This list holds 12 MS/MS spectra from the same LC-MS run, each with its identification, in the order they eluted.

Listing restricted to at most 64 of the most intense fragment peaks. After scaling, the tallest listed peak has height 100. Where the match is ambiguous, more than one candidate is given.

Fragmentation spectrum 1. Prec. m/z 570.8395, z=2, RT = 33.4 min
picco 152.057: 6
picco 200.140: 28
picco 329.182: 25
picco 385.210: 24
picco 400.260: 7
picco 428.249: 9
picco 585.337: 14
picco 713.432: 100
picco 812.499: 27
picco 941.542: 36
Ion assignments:
713.432 y6
941.542 y8
200.140 b2
812.499 y7
329.182 b3
428.249 b4
Proposed peptide: AKEVPEAIRK (0.90)
Chemical formula: C50H89N15O15 | Intensity explained: 81% | Cleavages seen: 3 of 9 | Protein's organism: Ruegeria pomeroyi

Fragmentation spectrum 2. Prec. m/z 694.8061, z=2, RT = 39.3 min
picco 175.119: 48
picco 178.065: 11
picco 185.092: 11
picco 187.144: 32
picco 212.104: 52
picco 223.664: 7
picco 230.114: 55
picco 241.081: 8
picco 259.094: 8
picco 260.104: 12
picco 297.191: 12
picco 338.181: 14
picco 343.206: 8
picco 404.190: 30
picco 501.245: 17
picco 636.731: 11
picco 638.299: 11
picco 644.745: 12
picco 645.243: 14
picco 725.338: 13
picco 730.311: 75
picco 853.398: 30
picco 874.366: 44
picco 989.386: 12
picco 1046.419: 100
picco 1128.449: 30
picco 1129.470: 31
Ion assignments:
1046.419 y10
730.311 y6
230.114 b3
212.104 b3-H2O
175.119 y1
874.366 y8
404.190 y3
989.386 y9
185.092 internal SP
Proposed peptide: GATLGDGSPNDNDR (0.99)
Chemical formula: C53H85N19O25 | Intensity explained: 61% | Cleavages seen: 7 of 13
Looks chimeric with: VC(+57.02)C(+57.02)DQSHYYR/2 at m/z 694.28, with b2 260.104, y2 338.181, y3 501.245, y5 725.338, y6 853.398, y8 1128.449

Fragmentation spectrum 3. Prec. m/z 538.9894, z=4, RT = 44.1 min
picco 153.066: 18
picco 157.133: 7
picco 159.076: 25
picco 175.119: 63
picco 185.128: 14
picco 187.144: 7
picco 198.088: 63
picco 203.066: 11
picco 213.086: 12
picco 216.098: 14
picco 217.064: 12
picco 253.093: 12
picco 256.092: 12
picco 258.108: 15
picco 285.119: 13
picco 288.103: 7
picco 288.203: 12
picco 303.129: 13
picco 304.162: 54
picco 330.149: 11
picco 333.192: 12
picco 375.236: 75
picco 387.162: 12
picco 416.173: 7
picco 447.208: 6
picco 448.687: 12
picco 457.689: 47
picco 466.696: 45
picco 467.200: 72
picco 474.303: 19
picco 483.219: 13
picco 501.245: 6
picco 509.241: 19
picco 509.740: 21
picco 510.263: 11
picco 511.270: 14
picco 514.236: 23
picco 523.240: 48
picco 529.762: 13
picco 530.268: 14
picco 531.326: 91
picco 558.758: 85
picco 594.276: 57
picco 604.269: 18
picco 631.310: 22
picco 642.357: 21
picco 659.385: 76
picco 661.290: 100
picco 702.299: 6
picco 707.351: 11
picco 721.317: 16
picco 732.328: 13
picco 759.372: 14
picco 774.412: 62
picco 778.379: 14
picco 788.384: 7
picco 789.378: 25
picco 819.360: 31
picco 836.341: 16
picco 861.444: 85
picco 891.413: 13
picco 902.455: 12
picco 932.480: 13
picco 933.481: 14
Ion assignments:
661.290 y6
558.758 b10++
175.119 y1
198.088 internal SAG-H2O
594.276 b11++
304.162 y2
523.240 b9++
457.689 b8-H2O++
466.696 b8++
819.360 y8
514.236 b9-H2O++
604.269 y5
216.098 internal SAG
732.328 y7
387.162 b3
416.173 b7++
702.299 b13-H2O++
Proposed peptide: DRDYHGSTLAAM(+15.99)SAGGQDER (0.99)
Chemical formula: C85H133N29O35S | Intensity explained: 40% | Cleavages seen: 12 of 19 | Protein's organism: Ruegeria pomeroyi

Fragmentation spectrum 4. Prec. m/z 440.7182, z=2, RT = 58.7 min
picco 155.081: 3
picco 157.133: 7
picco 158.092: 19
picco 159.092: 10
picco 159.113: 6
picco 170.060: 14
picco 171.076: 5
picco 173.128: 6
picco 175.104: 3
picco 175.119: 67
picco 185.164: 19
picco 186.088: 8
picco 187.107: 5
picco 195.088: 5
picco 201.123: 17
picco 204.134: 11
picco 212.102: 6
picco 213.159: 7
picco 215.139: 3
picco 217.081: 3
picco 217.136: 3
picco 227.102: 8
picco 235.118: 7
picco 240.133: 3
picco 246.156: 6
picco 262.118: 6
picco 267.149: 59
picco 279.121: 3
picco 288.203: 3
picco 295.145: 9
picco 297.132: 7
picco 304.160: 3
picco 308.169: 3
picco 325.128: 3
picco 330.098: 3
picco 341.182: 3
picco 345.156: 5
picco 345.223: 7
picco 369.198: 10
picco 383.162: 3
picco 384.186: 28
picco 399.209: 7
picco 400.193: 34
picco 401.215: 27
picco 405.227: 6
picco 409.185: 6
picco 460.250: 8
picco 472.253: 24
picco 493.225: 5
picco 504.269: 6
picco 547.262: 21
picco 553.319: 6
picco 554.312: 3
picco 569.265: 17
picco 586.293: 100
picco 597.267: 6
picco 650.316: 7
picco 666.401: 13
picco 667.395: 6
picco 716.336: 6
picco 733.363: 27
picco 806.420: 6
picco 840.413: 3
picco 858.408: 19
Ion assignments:
586.293 y5
175.119 y1
267.149 a2
384.186 y3-NH3
733.363 y6
401.215 y3
472.253 y4
158.092 y1-NH3
569.265 y5-NH3
295.145 b2
186.088 internal NA
227.102 internal PE
716.336 y6-NH3
262.118 internal FN
409.185 b3
304.160 y2
Proposed peptide: FFNAPER (0.99)
Chemical formula: C41H57N11O11 | Intensity explained: 54% | Cleavages seen: 6 of 6 | Protein's organism: Ruegeria pomeroyi

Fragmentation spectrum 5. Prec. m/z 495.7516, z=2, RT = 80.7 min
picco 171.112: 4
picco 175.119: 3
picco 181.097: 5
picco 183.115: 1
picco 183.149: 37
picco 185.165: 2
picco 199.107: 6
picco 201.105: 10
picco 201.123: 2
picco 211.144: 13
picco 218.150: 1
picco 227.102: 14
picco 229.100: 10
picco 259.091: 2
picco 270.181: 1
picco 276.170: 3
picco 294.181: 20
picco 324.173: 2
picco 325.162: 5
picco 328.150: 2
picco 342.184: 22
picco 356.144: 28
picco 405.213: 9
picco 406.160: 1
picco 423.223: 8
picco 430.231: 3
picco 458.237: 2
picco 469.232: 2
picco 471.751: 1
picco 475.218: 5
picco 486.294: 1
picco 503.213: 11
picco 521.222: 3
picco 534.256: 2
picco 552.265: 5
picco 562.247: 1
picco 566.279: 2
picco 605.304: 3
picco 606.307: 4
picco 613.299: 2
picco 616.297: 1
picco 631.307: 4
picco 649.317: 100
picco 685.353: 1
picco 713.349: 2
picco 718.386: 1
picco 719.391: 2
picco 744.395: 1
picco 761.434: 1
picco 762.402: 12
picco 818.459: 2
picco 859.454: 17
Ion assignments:
649.317 y5
183.149 internal PI-CO
356.144 internal PEE
342.184 b3
294.181 y2
859.454 y7
227.102 internal PE
211.144 internal PI
762.402 y6
503.213 internal PEEF
229.100 b2
201.105 a2
405.213 y3-H2O
423.223 y3
199.107 internal PE-CO
552.265 y4
325.162 y5++
631.307 y5-H2O
430.231 y7++
276.170 y2-H2O
534.256 y4-H2O
324.173 b3-H2O
713.349 internal PIPEEF
566.279 internal PIPEE
259.091 internal EE
406.160 internal EEF
744.395 y6-H2O
Proposed peptide: MPIPEEFK (0.99)
Chemical formula: C46H71N9O13S | Intensity explained: 87% | Cleavages seen: 6 of 7 | Protein's organism: Ruegeria pomeroyi

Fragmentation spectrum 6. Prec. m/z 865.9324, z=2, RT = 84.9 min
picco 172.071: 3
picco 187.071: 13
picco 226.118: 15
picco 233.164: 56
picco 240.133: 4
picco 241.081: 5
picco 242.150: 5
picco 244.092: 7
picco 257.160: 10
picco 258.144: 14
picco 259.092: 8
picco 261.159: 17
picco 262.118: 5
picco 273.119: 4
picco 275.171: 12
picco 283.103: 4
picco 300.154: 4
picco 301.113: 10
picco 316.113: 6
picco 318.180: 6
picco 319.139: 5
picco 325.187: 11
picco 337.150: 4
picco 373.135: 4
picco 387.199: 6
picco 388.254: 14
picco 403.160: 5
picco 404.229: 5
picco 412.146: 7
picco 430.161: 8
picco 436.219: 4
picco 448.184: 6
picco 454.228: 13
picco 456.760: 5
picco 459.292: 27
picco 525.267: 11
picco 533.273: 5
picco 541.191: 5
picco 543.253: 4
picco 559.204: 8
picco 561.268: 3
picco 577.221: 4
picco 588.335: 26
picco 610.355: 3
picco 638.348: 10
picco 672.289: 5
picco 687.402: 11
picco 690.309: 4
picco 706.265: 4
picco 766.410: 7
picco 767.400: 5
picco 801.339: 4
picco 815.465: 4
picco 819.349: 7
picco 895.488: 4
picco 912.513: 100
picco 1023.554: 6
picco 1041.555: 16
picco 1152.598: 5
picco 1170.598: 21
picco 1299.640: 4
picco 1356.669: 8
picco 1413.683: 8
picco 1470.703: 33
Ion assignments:
912.513 y8
233.164 a2
1470.703 y14
459.292 y4
588.335 y5
1170.598 y10
261.159 b2
1041.555 y9
226.118 internal PQ
258.144 y2-NH3
388.254 y3
187.071 internal GE
454.228 internal EPQV
275.171 y2
525.267 internal PQVEA
687.402 y6
325.187 internal PQV
257.160 y2-H2O
301.113 internal GGGE
638.348 internal PQVEAL
1413.683 y13
259.092 internal EE
1356.669 y12
244.092 internal GGE
819.349 b8
318.180 b3
316.113 internal GEE
1023.554 y9-H2O
456.760 y8++
242.150 internal LQ
241.081 internal EE-H2O
262.118 internal FGG
319.139 internal FGGG
533.273 a6
1299.640 y11
895.488 y8-NH3
300.154 internal VEA
815.465 y7
690.309 b7
801.339 b8-H2O
543.253 b6-H2O
373.135 internal GGEE
561.268 b6
172.071 internal GGG
Proposed peptide: LFGGGEEEPQVEALQK (0.99)
Chemical formula: C76H119N19O27 | Intensity explained: 85% | Cleavages seen: 13 of 15 | Protein's organism: Ruegeria pomeroyi

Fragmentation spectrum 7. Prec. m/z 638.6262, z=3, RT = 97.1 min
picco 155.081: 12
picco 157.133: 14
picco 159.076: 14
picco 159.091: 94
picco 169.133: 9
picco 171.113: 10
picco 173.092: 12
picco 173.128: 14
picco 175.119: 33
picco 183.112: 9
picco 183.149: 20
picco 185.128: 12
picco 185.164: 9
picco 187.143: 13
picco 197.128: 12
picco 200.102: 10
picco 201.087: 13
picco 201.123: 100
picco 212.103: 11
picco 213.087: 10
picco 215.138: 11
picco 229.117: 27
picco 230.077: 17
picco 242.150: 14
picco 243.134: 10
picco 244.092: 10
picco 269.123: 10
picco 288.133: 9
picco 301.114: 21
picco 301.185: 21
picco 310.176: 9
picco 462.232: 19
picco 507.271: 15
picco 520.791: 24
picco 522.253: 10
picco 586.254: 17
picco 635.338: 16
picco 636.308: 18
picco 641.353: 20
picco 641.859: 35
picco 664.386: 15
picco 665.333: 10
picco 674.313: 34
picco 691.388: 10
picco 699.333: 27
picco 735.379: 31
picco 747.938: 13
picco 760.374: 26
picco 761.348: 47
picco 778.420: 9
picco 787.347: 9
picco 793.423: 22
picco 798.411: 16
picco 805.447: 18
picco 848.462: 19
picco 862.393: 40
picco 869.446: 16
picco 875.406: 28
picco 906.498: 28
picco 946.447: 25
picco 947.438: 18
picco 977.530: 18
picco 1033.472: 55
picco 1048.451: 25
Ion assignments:
699.333 y5
805.447 y7-CH4SO
586.254 y4
798.411 y6
635.338 y5-CH4SO
869.446 y7
522.253 y4-CH4SO
787.347 b7
310.176 y2
Proposed peptide: DKDDIAEEEAVLEM(+15.99)YK (0.90)
Chemical formula: C81H128N18O33S | Intensity explained: 10% | Cleavages seen: 6 of 15 | Protein's organism: Ruegeria pomeroyi

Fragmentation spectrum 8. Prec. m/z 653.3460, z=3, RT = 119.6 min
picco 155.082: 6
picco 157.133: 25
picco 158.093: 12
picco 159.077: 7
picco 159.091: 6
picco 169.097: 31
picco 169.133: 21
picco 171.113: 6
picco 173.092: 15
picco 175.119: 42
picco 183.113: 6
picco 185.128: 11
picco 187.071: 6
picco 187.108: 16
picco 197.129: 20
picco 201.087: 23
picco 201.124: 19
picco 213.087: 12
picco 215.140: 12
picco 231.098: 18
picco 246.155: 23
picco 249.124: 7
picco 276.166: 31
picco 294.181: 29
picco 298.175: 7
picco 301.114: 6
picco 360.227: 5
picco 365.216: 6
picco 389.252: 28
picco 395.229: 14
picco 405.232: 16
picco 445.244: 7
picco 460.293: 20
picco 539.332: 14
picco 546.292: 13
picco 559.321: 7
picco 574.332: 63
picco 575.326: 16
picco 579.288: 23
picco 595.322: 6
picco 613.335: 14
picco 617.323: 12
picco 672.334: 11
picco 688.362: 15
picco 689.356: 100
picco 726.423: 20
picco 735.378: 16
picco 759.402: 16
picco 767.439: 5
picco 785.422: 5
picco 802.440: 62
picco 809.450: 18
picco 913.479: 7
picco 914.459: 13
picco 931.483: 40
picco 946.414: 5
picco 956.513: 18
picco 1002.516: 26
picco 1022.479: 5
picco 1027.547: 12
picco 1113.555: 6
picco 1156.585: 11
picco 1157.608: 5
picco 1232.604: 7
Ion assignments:
689.356 y6
574.332 y5
802.440 y7
175.119 y1
931.483 y8
169.097 b2
276.166 y2
294.181 internal PPV
389.252 y3
1002.516 y9
157.133 internal AI-CO
201.087 internal EA
169.133 internal PV-CO
460.293 y4
726.423 b7
197.129 internal PV
201.124 internal VT
231.098 internal TE
809.450 b8-H2O
956.513 b9
173.092 internal EA-CO
613.335 b6
395.229 internal PPVT
914.459 y8-NH3
215.140 internal LT
158.093 y1-NH3
1027.547 b10
213.087 internal TE-H2O
185.128 internal AI
672.334 y6-NH3
1156.585 b11
298.175 internal PVT
913.479 y8-H2O
445.244 internal PVTF
1232.604 y11
249.124 internal TF
365.216 b4
301.114 internal DNA
595.322 b6-H2O
1113.555 y10-H2O
183.113 internal VT-H2O
785.422 y7-NH3
Proposed peptide: APPVTFLTEAELDNAITR (0.99)
Chemical formula: C87H140N22O29 | Intensity explained: 78% | Cleavages seen: 13 of 17 | Protein's organism: Ruegeria pomeroyi

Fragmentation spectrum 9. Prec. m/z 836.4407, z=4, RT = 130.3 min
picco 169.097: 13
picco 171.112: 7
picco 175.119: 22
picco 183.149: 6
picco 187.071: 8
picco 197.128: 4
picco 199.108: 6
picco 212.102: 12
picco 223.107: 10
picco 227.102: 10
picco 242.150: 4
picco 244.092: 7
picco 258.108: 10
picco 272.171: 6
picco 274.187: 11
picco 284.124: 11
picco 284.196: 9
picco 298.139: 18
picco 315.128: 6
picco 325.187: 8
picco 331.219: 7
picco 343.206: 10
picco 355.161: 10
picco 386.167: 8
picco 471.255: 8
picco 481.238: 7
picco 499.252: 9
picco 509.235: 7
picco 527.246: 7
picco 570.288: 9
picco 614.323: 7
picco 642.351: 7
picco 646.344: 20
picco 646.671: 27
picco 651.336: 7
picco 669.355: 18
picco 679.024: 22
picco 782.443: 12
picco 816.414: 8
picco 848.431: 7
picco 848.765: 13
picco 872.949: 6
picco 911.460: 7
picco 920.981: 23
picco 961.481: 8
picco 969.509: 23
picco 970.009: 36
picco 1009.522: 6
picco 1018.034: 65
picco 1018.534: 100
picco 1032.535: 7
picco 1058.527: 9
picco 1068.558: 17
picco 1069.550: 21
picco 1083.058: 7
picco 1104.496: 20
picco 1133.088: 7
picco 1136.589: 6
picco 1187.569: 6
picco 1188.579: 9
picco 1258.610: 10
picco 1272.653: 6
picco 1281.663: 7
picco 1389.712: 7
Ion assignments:
1018.534 y17++ M+1
1018.034 y17++
970.009 y16++ M+1
646.671 y16+++
920.981 y15++
969.509 y16++
175.119 y1
679.024 y17+++
646.344 y4
669.355 b8
298.139 internal PAE
1068.558 y18++
169.097 internal PA
782.443 b9
258.108 b3
355.161 internal PAEG
1188.579 y21-NH3++
499.252 b6
570.288 b7
284.196 internal IAV
471.255 a6
187.071 internal GE
386.167 b5
527.246 internal PAEGAT
331.219 y2
171.112 internal AV
614.323 y15+++
481.238 b6-H2O
244.092 internal GEG
651.336 b8-H2O
315.128 b4
1272.653 y23-NH3++
199.108 internal TP
1009.522 y17-NH3++
1136.589 b13
242.150 internal IQ
Proposed peptide: AGEGAIAVLPAEGATPPPIGTEVIQELDWERR (0.90)
Chemical formula: C148H236N40O48 | Intensity explained: 70% | Cleavages seen: 15 of 31 | Protein's organism: Ruegeria pomeroyi

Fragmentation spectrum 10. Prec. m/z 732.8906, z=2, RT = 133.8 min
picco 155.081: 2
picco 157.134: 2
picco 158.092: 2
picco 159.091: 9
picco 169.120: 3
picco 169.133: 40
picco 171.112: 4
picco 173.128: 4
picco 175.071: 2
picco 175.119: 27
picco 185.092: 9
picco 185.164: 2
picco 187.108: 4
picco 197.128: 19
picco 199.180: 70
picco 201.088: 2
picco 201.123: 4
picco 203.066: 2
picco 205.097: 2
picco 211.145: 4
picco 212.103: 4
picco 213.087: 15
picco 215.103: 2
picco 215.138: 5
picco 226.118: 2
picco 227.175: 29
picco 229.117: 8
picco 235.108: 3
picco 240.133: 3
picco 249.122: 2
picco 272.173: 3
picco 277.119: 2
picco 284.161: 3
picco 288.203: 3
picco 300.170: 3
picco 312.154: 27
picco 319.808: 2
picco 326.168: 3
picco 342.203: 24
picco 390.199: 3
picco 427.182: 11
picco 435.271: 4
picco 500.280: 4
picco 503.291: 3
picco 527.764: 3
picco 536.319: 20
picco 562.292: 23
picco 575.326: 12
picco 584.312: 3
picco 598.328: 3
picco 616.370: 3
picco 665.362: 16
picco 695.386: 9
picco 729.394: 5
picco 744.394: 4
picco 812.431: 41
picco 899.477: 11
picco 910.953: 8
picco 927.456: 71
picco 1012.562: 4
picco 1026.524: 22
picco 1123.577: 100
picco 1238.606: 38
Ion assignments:
1123.577 y9
927.456 y7
199.180 a2
812.431 y6
169.133 internal PV-CO
1238.606 y10
227.175 b2
175.119 y1
312.154 internal DPV
342.203 b3
562.292 y9++
1026.524 y8
536.319 y4
197.128 internal PV
665.362 y5
213.087 internal DP
427.182 internal DPVD
185.092 internal DP-CO
229.117 internal LD
201.123 internal LD-CO
187.108 internal VD-CO
435.271 y3
326.168 internal LDP
288.203 y2
215.103 internal VD
249.122 internal TF
277.119 internal FE
158.092 y1-NH3
Proposed peptide: LLDPVDFETFLR (0.99)
Chemical formula: C69H105N15O20 | Intensity explained: 82% | Cleavages seen: 10 of 11 | Protein's organism: Ruegeria pomeroyi

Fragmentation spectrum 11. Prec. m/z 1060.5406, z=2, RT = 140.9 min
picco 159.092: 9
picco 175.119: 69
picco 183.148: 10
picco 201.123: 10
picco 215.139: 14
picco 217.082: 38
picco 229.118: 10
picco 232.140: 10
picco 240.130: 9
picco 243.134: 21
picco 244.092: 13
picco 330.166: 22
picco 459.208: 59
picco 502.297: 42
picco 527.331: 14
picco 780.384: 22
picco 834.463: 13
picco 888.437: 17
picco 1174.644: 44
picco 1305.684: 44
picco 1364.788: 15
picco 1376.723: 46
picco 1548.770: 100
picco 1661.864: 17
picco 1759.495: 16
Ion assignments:
1548.770 y14
175.119 y1
459.208 b4
1376.723 y12
1305.684 y11
1174.644 y10
502.297 y4
217.082 b2
780.384 y6
330.166 b3
243.134 internal IE
1661.864 y15
215.139 internal IE-CO
244.092 internal GDA
201.123 internal DI-CO
229.118 internal DI
Proposed peptide: TDIEIGDAMIPAIYDLVDR (0.90)
Chemical formula: C93H150N22O32S | Intensity explained: 83% | Cleavages seen: 10 of 18 | Protein's organism: Ruegeria pomeroyi

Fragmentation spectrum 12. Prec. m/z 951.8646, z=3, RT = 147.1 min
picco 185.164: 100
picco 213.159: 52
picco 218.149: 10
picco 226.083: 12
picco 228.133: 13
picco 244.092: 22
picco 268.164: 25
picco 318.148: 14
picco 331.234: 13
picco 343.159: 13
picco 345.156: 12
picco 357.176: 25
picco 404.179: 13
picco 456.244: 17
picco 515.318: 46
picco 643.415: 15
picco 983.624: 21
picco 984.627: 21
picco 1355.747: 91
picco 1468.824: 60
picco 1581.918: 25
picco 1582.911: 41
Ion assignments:
185.164 a2
1355.747 y14
1468.824 y15
213.159 b2
515.318 y5
1582.911 y16 M+1
1581.918 y16
357.176 internal LEN
244.092 internal EN
984.627 y10 M+1
983.624 y10
456.244 b4
643.415 y6
228.133 internal NI
331.234 y3
343.159 internal VEN
226.083 internal EN-H2O
218.149 y2
Proposed peptide: LVENFTVLENIILGAEDGGLLKPSLAK (0.90)
Chemical formula: C130H217N31O40 | Intensity explained: 90% | Cleavages seen: 10 of 26 | Protein's organism: Ruegeria pomeroyi

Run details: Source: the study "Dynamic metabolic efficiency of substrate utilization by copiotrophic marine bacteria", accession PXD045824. Organisms in this study: Alteromonas macleodii and Ruegeria pomeroyi DSS-3. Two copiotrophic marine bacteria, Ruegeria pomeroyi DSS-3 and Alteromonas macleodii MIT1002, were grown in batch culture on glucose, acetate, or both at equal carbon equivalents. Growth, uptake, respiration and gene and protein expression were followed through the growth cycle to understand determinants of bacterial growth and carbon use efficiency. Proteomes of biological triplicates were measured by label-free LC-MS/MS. Sample details: strain: DSS-3; material: cells; medium: acetate. The digestion used trypsin. For these measurements the instrument was Orbitrap Fusion.